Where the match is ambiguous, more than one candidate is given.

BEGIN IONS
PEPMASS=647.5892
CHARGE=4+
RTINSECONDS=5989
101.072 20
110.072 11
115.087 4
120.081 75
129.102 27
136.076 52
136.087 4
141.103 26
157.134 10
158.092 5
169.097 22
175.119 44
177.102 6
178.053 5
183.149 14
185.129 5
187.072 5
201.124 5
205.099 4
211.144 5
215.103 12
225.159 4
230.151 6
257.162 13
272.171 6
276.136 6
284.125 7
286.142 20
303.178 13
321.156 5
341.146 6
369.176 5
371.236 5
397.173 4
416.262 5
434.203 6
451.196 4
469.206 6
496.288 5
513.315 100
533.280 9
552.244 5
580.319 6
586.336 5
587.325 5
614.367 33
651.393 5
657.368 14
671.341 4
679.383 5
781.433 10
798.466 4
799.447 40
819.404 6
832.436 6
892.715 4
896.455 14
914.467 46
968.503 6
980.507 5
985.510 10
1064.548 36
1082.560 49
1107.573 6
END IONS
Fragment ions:
- 513.315: y4
- 120.081: immonium F
- 1082.560: y10
- 914.467: y8
- 175.119: y1
- 799.447: y7
- 1064.548: y20 2+
- 614.367: y5
- 141.103: internal-PA-CO
- 169.097: internal-PA
- 101.072: immonium Q
- 286.142: internal-VDA
- 896.455: y8-H2O
- 183.149: internal-IP-CO
- 257.162: y4 2+
- 303.178: y2
- 215.103: internal-VD
- 157.134: internal-AI-CO
- 781.433: y7-H2O
- 985.510: y9
- 284.125: internal-PAN[Deamidated]
- 276.136: internal-FQ
- 832.436: b8
- 177.102: internal-GF-CO
- 341.146: internal-PAN[Deamidated]G
- 230.151: b2
- 469.206: internal-PAN[Deamidated]GQ
- 1107.573: b10
- 434.203: internal-TGFQ
- 187.072: internal-DA
- 158.092: y1-NH3
- 416.262: y3
- 185.129: internal-AI
- 496.288: y4-NH3
- 211.144: internal-IP
- 205.099: internal-GF
Proposed sequence: TKTETITGFQVDAIPAN[Deamidated]GQTPIQR
Est. probability: 98%
Modifications: deamidation on N17
Theoretical neutral mass: 2586.3289 Da
Intensity explained: 75%
Cleavages seen: 13 of 23
Measured neutral mass: 2586.328 Da

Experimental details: The digesting enzyme was trypsin. MS used: Q Exactive HF.